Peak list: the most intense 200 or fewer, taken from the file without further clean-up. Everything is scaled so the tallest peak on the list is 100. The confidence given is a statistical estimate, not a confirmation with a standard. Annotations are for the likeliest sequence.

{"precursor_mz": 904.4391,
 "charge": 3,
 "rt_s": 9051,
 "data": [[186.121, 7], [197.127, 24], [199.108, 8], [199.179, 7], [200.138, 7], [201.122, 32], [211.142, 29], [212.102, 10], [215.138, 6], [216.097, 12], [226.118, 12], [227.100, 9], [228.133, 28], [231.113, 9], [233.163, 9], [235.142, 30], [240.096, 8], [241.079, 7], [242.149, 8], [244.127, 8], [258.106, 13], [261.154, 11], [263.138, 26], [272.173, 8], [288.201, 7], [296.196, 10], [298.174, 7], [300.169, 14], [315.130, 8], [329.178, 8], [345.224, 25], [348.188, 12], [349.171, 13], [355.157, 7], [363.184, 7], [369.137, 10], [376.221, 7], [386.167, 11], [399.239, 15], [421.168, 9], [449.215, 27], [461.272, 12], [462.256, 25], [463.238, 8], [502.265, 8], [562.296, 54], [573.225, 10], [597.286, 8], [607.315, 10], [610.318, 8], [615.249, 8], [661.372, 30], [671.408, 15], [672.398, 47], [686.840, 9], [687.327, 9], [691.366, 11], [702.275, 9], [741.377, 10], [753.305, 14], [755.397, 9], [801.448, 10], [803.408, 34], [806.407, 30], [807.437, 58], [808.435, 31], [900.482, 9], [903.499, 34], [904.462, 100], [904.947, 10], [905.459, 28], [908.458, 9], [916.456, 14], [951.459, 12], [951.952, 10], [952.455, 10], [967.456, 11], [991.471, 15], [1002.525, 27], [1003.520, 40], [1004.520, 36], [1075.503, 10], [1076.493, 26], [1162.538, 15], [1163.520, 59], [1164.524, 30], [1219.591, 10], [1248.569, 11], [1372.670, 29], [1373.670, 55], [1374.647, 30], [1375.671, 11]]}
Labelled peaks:
ion	m/z
y3	349.171
y4	462.256
y6	672.398
y7	801.448
y8	916.456
y9	1076.493
y10	1163.520
y12	1373.670
y12^2+	687.327
y18^2+	1075.503
b2	263.138
b3	449.215
b4	562.296
b5	661.372
y2-H2O	244.127
b6-H2O	806.407
a2	235.142
internal PLS	298.174
internal LVY	376.221
internal QEQ	386.167
internal VWL	399.239
internal YEQ	421.168
internal PLSC[+57.0215]DE	702.275
y10 isotope	1164.524
Candidates:
* YVWLVYEQEQPLSC[+57.0215]DEPILSN[+0.9840]K - tentative, 40%
* YVWLVYEQEQPLSC[+57.0215]DEPILSNK at M+1 - speculative, 10%

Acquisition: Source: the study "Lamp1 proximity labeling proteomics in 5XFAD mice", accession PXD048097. Organism(s): Mus musculus. Sample conditions: treatment: proximity labeling with Lamp1 bait. Protease for the digest: trypsin. Setup: Q Exactive, HCD.